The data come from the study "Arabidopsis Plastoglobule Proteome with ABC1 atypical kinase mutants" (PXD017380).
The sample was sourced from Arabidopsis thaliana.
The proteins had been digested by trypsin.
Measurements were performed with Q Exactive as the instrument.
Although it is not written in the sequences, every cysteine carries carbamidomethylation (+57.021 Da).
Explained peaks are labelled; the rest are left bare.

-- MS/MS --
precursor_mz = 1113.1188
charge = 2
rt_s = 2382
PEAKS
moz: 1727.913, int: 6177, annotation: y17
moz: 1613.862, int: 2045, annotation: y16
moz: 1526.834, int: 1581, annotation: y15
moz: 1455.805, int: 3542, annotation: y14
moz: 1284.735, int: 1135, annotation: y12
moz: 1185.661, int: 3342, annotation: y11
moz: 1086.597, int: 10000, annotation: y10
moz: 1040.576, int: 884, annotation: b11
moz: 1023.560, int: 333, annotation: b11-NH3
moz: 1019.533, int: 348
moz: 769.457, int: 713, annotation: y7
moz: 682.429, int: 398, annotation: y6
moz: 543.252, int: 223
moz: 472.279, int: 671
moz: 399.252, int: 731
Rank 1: SVVLVNSAGNVVPGYSPLPISR [0.90]
Mods: none
Precursor error: +0.7 ppm
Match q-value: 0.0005